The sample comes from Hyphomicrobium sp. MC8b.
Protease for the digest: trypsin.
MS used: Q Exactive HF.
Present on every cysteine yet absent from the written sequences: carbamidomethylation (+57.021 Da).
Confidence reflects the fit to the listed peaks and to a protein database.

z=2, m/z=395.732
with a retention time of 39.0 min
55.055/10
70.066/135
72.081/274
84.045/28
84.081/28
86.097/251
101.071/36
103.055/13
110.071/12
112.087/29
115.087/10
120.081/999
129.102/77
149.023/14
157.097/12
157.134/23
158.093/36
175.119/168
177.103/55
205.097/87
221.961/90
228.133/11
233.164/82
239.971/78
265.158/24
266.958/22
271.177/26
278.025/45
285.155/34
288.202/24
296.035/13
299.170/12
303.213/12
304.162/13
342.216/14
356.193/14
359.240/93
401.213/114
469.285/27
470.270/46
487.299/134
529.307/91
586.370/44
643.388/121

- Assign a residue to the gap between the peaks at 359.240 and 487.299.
  Observed 128.059, residue mass 128.059, matched to glutamine (Q).

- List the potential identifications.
  FGVQALR
Reliability: almost certain
Other contenders: nothing close

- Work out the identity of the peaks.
  - y1 +R, 175.119
- y2 +L, 288.202
- y3 +A, 359.240
- y4 +Q, 487.299
- y5 +V, 586.370
- y6 +G, 643.388
- b2 +FG, 205.097
- b3 +V, 304.162
- y1-NH3, 158.093
- y2-NH3, 271.177
- y3-NH3, 342.216
- y4-H2O, 469.285
- y4-NH3, 470.270
- a2, 177.103
- GV-CO internal, 129.102
- GV internal, 157.097
- VQ internal, 228.133
- GVQ internal, 285.155
- VQA internal, 299.170
- GVQA internal, 356.193
- V immonium, 72.081
- Q-NH3 immonium, 84.045
- L/I immonium, 86.097
- Q immonium, 101.071
- R-NH3 immonium, 112.087
- F immonium, 120.081